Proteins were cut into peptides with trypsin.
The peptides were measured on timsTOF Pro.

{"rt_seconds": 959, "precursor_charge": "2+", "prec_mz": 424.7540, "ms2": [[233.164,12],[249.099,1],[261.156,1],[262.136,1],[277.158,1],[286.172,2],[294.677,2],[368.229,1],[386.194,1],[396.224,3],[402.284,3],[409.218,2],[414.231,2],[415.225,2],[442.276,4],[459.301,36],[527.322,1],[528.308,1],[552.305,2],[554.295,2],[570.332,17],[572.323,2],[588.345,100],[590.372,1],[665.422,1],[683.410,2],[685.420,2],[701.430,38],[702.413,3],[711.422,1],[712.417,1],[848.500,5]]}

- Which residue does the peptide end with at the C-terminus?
  R (arginine).

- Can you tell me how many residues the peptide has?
  7 amino acid residues.

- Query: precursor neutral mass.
  From (m/z − 1.00728) × 2 we get 847.493 Da.

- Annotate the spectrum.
  y3 +KVR = 402.284, y4 +G = 459.301, y5 +E = 588.345, y5 2+ = 294.677, y6 +L = 701.430, b2 +FL = 261.156, y4-NH3 = 442.276, y5-H2O = 570.332, y6-H2O = 683.410, a2 = 233.164, precursor = 848.500, int EGKV = 414.231

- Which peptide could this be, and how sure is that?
  FLEGKVR [99%]

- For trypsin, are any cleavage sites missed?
  Cleavage was missed after K5, for a total of 1.